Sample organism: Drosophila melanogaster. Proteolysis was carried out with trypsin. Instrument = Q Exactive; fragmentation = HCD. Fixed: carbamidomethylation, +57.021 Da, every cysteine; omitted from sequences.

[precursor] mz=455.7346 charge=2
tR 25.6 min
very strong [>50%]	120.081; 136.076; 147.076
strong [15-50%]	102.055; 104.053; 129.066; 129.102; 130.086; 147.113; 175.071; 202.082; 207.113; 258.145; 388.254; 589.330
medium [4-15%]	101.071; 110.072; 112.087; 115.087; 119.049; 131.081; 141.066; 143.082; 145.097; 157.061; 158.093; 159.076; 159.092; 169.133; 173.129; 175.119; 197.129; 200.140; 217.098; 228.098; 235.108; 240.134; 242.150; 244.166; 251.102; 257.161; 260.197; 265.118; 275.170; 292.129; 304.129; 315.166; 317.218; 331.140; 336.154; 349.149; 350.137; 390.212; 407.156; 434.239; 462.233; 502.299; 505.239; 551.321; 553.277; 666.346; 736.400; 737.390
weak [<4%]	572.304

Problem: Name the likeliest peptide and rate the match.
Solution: {"SSFSNLQK": 0.99}

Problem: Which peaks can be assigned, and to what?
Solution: y1 = 147.11; y2 = 275.17; y3 = 388.25; y4 = 502.30; y5 = 589.33; y6 = 736.40; b2 = 175.07; y1-H2O = 129.10; y1-NH3 = 130.09; y2-H2O = 257.16; y2-NH3 = 258.15; y5-NH3 = 572.30; b2-H2O = 157.06; b3-H2O = 304.13; a2 = 147.08; SNL internal = 315.17; FSN-H2O internal = 331.14; FSN internal = 349.15; FSNL internal = 462.23; imm. Q = 101.07; imm. F = 120.08

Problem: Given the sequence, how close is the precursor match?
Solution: Computed m/z 455.7351, giving -1.0 ppm error.